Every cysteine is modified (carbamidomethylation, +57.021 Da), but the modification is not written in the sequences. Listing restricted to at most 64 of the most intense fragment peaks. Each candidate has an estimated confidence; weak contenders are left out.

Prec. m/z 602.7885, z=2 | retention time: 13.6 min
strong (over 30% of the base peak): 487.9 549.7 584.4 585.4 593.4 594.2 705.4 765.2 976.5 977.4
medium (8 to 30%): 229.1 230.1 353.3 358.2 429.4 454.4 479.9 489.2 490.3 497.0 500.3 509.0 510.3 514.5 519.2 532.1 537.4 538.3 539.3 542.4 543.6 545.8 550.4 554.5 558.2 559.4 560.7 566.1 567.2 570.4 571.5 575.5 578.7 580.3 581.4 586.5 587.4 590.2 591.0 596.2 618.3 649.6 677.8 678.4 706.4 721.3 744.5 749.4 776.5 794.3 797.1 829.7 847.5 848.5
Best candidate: VEEAASVENEK [confident, 99%]
Chemical formula: C49H81N13O22 | Cleavages seen: 6 of 10 | Source protein: Nitrate reductase beta chain (narH, P42176) | Taxon: Bacillus subtilis | Neutral mass: 1203.562 Da
Marked peaks:
705.4 y6
593.4 p-H2O++
976.5 y9
519.2 y4
776.5 y7
847.5 y8
500.3 b5
229.1 b2
706.4 y6 isotope
618.3 y5
358.2 b3
429.4 b4
353.3 y6++
848.5 y8 isotope

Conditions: Species: Bacillus subtilis subsp. subtilis str. 168. The sample: strain: 168 trp+; material: cells (intracellular proteins); extract: Lys-C digest; method: LTQ Orbitrap Elite, CID. Tandem mass spectra were obtained by CID. Fragments were measured at unit resolution, so match them within 0.5 m/z.